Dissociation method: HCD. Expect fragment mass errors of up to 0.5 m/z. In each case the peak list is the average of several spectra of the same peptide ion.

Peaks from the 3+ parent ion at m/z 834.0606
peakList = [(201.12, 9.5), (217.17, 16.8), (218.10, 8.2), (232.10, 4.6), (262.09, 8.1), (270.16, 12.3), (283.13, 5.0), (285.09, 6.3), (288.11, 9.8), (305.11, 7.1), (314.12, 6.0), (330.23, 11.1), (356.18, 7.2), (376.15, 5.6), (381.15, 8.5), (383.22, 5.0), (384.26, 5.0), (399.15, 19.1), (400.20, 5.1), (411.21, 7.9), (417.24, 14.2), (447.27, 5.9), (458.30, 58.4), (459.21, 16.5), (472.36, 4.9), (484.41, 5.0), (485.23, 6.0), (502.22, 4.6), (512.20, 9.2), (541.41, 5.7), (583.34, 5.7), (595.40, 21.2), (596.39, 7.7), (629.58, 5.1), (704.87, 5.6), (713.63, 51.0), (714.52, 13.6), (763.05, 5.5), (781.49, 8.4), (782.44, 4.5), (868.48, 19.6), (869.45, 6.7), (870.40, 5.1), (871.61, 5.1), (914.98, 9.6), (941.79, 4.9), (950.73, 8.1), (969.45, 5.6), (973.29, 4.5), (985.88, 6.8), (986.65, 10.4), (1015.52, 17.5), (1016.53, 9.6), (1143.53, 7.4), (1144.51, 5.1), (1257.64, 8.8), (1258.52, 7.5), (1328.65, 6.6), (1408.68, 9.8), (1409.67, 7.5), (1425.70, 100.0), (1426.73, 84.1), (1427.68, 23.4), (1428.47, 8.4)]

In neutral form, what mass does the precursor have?
It comes to 2499.160 Da, via (m/z − 1.00728) × 3.

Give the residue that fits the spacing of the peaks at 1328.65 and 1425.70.
For a gap of 97.05, the match is proline (P), with residue mass 97.05.

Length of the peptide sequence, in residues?
Number of residues: 23.

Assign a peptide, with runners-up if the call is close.
EASEIAASGC[Carbamidomethyl]VPANQFSWHPVSR
Confidence in the match: 0.99

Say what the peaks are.
  201.12 b2
  262.09 y2
  270.16 b3-18
  288.11 b3
  399.15 b4-18
  400.20 b4-18 13C
  417.24 b4
  458.30 y4
  459.21 y4 13C
  512.20 b5-18
  583.34 b6-18
  595.40 y5
  596.39 y5 13C
  629.58 y10(2+)
  713.63 y12(2+)
  763.05 y13(2+)
  781.49 y6
  782.44 y6 13C
  868.48 y7
  869.45 y7 13C
  914.98 y16(2+)
  950.73 y17(2+)
  985.88 y18(2+)
  1015.52 y8
  1016.53 y8 13C
  1143.53 y9
  1144.51 y9 13C
  1257.64 y10
  1258.52 y10 13C
  1328.65 y11
  1408.68 y12-17
  1409.67 y12-17 13C
  1425.70 y12
  1426.73 y12 13C

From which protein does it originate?
Abasic site processing protein YedK (yedK, P76318), residues 184 to 206.